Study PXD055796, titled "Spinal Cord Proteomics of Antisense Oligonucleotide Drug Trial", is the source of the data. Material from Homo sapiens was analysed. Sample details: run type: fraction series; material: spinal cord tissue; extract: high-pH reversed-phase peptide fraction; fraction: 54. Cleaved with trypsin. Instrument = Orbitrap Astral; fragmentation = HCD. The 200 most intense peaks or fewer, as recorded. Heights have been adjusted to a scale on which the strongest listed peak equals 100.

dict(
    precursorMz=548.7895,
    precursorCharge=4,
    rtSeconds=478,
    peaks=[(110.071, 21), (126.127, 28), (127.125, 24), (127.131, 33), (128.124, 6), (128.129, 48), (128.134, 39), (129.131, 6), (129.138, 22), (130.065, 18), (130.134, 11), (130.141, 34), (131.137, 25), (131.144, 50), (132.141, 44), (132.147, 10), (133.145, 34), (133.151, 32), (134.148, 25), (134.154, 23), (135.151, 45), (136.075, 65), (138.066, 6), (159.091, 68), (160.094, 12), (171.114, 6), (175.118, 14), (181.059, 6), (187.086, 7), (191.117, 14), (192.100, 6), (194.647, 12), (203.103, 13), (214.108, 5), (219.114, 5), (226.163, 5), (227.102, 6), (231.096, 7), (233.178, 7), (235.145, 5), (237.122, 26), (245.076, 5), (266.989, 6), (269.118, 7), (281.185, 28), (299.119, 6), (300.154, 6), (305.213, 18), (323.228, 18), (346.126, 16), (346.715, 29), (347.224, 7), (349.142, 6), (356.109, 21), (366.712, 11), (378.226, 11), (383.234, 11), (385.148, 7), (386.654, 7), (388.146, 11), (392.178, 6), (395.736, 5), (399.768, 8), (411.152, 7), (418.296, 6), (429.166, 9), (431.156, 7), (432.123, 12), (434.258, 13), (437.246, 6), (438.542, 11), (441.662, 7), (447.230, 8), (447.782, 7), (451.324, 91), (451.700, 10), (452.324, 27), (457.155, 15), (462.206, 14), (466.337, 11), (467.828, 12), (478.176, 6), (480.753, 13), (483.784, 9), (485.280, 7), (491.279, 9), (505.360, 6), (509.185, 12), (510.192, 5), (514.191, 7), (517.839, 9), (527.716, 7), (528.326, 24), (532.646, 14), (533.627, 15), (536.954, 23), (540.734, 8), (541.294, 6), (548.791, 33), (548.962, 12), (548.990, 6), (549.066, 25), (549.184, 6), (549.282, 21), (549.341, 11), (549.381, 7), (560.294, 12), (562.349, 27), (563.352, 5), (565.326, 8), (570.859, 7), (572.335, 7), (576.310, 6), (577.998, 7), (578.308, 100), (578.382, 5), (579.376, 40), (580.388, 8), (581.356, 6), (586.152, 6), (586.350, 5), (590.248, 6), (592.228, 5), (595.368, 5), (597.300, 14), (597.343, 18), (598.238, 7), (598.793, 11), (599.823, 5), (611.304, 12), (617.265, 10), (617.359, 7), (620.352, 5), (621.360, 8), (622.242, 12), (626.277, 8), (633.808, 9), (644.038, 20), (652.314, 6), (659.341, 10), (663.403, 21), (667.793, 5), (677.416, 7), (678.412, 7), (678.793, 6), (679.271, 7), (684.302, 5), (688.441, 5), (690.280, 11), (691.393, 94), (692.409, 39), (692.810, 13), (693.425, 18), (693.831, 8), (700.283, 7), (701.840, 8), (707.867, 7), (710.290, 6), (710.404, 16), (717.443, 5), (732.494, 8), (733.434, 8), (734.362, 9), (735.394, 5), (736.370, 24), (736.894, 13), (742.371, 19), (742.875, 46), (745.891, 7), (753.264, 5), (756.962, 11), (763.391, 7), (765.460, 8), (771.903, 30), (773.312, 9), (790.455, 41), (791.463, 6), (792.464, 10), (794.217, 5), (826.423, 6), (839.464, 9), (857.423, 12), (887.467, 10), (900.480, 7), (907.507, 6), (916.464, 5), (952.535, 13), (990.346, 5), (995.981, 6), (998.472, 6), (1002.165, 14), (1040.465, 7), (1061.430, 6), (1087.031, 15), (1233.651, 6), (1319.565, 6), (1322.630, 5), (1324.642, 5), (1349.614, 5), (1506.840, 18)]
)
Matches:
1. [TMTpro]-ESGLVYTEDEWQK[TMTpro] 0.99
PTMs: a TMTpro tag on the N-terminus and a TMTpro tag on K13 | Molecular formula: C86[13C]14H152N18[15N]4O32 | Protein match: OTU domain-containing protein 7B (OTUD7B, Q6GQQ9)
Peak labels: [(451.32, "y1"), (226.16, "y1 2+"), (579.38, "y2"), (765.46, "y3"), (383.23, "y3 2+"), (701.84, "y8 2+"), (434.26, "b1"), (578.31, "b3"), (691.39, "b4"), (790.46, "b5"), (562.35, "y2-NH3"), (611.30, "y7-H2O 2+"), (742.37, "y9-H2O 2+"), (742.88, "y9-NH3 2+"), (560.29, "b3-H2O"), (663.40, "a4"), (548.79, "parent 4+"), (346.13, "internal-TED"), (431.16, "internal-DEW"), (509.19, "internal-YTED"), (136.08, "imm(Y)"), (159.09, "imm(W)"), (305.21, "cleaved tag"), (126.13, "reporter ion"), (127.13, "reporter ion"), (127.13, "reporter ion"), (128.12, "reporter ion"), (128.13, "reporter ion"), (128.13, "reporter ion"), (129.13, "reporter ion"), (129.14, "reporter ion"), (130.13, "reporter ion"), (130.14, "reporter ion"), (131.14, "reporter ion"), (131.14, "reporter ion"), (132.14, "reporter ion"), (132.15, "reporter ion"), (133.15, "reporter ion"), (133.15, "reporter ion"), (134.15, "reporter ion"), (134.15, "reporter ion"), (135.15, "reporter ion"), (160.09, "imm(W) isotope"), (452.32, "y1 isotope"), (510.19, "internal-YTED isotope"), (563.35, "y2-NH3 isotope"), (791.46, "b5 isotope")]